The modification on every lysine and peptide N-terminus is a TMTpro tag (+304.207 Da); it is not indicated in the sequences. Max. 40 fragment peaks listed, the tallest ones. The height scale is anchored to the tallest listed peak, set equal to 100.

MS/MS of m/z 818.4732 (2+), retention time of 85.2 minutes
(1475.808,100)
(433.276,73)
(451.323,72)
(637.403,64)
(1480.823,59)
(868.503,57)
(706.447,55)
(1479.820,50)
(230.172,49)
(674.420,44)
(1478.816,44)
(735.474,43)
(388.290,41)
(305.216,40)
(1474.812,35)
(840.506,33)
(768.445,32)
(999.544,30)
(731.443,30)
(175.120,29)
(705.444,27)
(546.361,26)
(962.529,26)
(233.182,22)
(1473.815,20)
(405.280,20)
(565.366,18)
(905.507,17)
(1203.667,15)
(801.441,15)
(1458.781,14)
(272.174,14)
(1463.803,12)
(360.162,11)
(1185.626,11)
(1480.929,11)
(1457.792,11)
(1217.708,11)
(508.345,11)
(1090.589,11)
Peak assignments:
451.323: y(1)
637.403: y(2)
768.445: y(3)
905.507: y(4)
962.529: y(5)
1090.589: y(6)
1203.667: y(7)
433.276: b(1)
546.361: b(2)
674.420: b(3)
731.443: b(4)
868.503: b(5)
999.544: b(6)
1185.626: b(7)
405.280: a(1)
840.506: a(5)
305.216: tag ion
Interpretation: QLQGHMWK, probability 99%
Chemical formula: C62[13C]14H120N16[15N]4O17S | Theoretical neutral mass: 1634.9212 Da | Precursor mass error: +6.5 ppm | Matched intensity: 46% | Bond coverage: 7 of 7 | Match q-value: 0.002 | Protein match: Enolase-phosphatase E1 (Enoph1, Q8BGB7) | Measured neutral mass: 1634.932 Da | Stretches of unproven order: none

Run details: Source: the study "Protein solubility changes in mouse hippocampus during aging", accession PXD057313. Material from Mus musculus was analysed. Hippocampal tissue fractions run on short gels, in-gel trypsin digestion, TMT18-plex labelling, pooled, basic pH RP fractionation, nano C18 90 min gradient LC-MS/MS on Orbitrap Exploris 480, data-dependent HCD. Sample details: run type: fraction series; material: hippocampus; fraction: 10. Digest: trypsin. Precursors were fragmented using HCD; instrument: Orbitrap Exploris 480.